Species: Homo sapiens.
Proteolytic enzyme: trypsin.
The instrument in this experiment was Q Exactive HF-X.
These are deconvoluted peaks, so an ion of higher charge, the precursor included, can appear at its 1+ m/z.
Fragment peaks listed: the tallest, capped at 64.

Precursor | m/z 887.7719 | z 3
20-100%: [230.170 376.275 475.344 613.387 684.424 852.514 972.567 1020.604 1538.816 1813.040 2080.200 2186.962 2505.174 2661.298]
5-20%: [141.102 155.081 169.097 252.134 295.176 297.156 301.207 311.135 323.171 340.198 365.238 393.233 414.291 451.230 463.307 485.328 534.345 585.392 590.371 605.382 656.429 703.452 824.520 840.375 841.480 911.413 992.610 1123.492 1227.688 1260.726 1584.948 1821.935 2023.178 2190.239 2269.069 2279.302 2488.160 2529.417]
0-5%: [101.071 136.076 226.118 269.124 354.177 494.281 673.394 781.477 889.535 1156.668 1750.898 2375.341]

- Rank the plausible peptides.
  [TMT6plex]-YTC[Carbamidomethyl]GEAPDYDRSQWLDVK[TMT6plex] - firm

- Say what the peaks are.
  {"immonium Q": 101.07, "immonium Y": 136.08, "cleaved tag": 230.17, "a_1": 365.24, "y_1": 376.28, "b_1": 393.23, "y_2": 475.34, "b_2": 494.28, "y_3": 590.37, "y_4": 703.45, "b_5": 840.38, "y_5": 889.54, "b_6": 911.41, "b_8": 1123.49, "y_8": 1260.73, "y_10": 1538.82, "y_12": 1750.90, "y_13": 1821.94, "b_16": 2186.96, "y_17": 2269.07, "p": 2661.30}

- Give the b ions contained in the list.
  b1, b2, b5, b6, b8 and b16.

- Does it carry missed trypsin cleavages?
  1: after R11.

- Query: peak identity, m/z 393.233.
  At m/z 393.233 the ion is b_1, which denotes the first residue (Y), charge 1+.